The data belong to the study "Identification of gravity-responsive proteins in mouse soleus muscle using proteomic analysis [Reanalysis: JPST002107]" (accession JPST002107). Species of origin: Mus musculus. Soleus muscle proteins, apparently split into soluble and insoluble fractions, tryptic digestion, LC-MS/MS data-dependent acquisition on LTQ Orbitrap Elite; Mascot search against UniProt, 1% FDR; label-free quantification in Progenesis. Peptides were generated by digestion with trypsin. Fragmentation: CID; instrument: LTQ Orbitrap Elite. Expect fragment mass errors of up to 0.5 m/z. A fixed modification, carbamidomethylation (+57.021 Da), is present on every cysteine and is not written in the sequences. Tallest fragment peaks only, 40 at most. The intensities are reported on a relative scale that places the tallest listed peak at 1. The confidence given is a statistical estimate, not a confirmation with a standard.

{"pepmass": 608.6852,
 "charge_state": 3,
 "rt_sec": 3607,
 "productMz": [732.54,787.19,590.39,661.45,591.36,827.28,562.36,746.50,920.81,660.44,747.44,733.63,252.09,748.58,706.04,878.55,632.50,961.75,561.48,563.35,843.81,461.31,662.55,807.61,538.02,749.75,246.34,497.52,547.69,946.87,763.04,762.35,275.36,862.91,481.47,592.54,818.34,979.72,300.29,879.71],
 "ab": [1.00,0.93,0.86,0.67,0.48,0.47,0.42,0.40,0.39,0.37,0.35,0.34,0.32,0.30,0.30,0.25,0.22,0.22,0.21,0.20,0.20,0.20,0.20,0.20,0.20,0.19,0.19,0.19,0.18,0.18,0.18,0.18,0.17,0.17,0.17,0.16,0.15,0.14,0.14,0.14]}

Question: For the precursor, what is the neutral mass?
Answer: Take the m/z, subtract 1.00728, multiply what remains by 3, and you get 1823.034 Da.

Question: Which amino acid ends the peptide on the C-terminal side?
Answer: Lysine, symbol K.

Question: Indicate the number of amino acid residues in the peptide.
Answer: Residue count: 16.

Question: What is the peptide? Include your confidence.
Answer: RVIQYFATIAVTGEKK, 99%

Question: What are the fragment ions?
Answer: 732.54 [y7] | 661.45 [y6] | 562.36 [y5] | 660.44 [b5] | 733.63 [y7 M+1] | 878.55 [b7] | 563.35 [y5 M+1] | 461.31 [y4] | 662.55 [y6 M+1] | 807.61 [b6] | 538.02 [b9-H2O^2+] | 275.36 [y2] | 481.47 [b8-H2O^2+] | 979.72 [b8] | 879.71 [b7 M+1]

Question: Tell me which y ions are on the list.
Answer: y2, y4, y5, y6 and y7.

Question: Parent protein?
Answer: Myosin-1 (Myh1, Q5SX40), residues 191 to 206.

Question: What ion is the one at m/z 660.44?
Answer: Ion b5 is the peak at m/z 660.44: the first 5 residues (RVIQY), charge 1+.

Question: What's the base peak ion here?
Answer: What appears at m/z 732.54 is y7, namely the last 7 residues (AVTGEKK), charge 1+.